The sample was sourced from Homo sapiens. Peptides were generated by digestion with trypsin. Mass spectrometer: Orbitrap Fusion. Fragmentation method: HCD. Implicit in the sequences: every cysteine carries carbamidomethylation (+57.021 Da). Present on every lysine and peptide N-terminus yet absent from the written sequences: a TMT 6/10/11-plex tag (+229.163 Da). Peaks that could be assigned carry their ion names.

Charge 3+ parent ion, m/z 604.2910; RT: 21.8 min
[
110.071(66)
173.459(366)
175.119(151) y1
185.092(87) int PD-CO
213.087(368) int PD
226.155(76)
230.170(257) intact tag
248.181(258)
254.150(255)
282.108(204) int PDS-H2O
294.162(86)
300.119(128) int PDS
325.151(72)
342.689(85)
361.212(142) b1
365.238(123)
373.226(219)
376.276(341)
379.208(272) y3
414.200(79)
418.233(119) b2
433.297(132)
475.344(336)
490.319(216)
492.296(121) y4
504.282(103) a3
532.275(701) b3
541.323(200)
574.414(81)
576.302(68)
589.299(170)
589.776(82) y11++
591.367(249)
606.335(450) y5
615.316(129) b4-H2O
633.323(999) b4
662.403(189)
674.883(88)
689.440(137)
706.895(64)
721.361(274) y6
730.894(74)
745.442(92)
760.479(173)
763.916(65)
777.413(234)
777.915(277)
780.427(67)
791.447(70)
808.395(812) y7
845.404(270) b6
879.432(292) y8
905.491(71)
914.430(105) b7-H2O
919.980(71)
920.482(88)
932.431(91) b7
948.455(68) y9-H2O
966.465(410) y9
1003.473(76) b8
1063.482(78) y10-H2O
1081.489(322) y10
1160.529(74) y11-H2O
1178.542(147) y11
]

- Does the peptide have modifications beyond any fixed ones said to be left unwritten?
  Nope.

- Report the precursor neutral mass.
  1809.851 Da. Working: subtract the proton mass 1.00728 from the m/z, then multiply by 3.

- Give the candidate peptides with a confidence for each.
  MGNTPDSASDNLGFR
Conf.: very strong, 99%
Close rivals: n/a

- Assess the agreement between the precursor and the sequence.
  The theoretical m/z is 604.2912, which gives an error of -0.4 ppm.

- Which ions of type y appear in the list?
  y1, y3, y4, y5, y6, y7, y8, y9, y10 and y11.

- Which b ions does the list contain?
  b1, b2, b3, b4, b6, b7 and b8.

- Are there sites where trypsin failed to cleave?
  The peptide contains none.